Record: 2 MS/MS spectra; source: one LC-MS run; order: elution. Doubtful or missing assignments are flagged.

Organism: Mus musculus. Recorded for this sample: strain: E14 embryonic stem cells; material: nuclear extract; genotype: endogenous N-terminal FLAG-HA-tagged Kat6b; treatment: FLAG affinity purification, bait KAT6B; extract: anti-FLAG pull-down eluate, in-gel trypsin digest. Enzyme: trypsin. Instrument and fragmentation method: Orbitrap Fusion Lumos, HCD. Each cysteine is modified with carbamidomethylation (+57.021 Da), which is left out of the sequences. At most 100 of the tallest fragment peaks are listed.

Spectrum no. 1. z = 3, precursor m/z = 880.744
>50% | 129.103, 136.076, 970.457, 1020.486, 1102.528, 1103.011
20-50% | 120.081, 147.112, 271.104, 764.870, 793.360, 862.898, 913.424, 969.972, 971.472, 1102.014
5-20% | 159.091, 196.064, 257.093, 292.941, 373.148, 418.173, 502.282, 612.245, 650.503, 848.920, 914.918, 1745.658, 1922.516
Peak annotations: 147.11 = y1+ +K, 793.36 = y7+, 862.90 = y15++, 913.42 = y16++ +T, 969.97 = y17++ +L, 1020.49 = y18++ +T, 1102.01 = y19++ +Y, 129.10 = y1-H2O+, 271.10 = b4-H2O+, 418.17 = b5-H2O+, 914.92 = b17-NH3++, 971.47 = b18-NH3++, 120.08 = immonium F, 136.08 = immonium Y, 159.09 = immonium W
Candidate peptides:
1. GGSSFYTLTSSNISKWELDDSSEK at M+2: fairly high

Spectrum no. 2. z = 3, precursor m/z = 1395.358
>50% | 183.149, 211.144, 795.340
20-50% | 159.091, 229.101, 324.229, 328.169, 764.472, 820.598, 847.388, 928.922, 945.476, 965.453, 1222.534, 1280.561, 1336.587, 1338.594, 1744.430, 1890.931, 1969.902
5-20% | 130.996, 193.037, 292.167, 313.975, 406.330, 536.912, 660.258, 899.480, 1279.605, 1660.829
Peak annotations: 795.34 = y7+, 965.45 = y9+ +GI, 1222.53 = y12+ +GAE, 1336.59 = y13+ +N, 945.48 = y18++, 1280.56 = b10+, 324.23 = internal IPI, 328.17 = internal PMV, 159.09 = immonium W
Candidate peptides:
1. FLYDDNQRVEPEWYIPIIPMVLINGAEGIGTGWSCK at M+3: low
2. FLYDDN[+0.9840]QRVEPEWYIPIIPMVLINGAEGIGTGWSCK at M+2: very low
A deamidated peptide is hard to tell from a heavier isotope of the unmodified one.